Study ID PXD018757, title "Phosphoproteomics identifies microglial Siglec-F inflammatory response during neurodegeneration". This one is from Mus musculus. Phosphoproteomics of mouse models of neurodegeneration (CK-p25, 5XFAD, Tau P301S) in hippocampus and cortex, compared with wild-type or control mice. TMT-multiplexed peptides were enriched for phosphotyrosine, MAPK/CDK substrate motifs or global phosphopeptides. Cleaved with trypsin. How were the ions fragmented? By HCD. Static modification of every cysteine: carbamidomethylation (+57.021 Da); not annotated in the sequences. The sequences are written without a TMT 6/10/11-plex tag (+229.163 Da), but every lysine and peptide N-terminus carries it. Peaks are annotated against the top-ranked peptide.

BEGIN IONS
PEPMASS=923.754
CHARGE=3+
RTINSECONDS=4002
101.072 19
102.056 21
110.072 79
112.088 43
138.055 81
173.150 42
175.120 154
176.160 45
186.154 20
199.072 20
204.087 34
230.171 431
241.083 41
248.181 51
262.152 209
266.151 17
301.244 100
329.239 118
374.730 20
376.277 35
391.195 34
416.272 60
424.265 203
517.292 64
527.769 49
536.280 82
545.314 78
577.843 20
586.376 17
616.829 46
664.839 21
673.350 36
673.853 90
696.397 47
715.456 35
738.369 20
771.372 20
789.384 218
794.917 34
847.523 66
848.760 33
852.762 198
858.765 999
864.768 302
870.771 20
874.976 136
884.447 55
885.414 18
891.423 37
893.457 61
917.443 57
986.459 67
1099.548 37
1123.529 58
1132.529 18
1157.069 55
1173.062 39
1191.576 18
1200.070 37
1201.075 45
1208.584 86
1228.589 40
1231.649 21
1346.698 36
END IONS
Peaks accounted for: 230.171 = intact tag | 789.384 = b5 | 262.152 = y2 | 424.265 = y5 2+ | 175.120 = y1 | 329.239 = b1 | 301.244 = a1 | 545.314 = b3 | 986.459 = b7-H3PO4 | 847.523 = y5 | 517.292 = y7 2+ | 416.272 = b2 | 917.443 = b6 | 112.088 = imm R-NH3 | 1228.589 = b9-H3PO4 | 1099.548 = b8-H3PO4 | 673.350 = y10-H3PO4 2+ | 391.195 = y3 | 102.056 = imm E | 1231.649 = y9-H3PO4 | 771.372 = b5-H2O | 374.730 = y4 2+ | 101.072 = imm Q | 586.376 = internal VKE
Best hit: VSEEDQS(ph)LENS(ph)EADVKESR, 0.99
Modifications: phosphorylation on S7 and phosphorylation on S11
Elemental formula: C101[13C]8H181N27[15N]2O50P2
Matched intensity: 40%
Cleavages seen: 11 of 18
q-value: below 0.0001
Source protein: ATP-binding cassette sub-family A member 2 (Abca2, P41234)
Neutral mass: 2768.240 Da
Order not fixed by the main ion series: E4-D5, S7-E12, A13-D14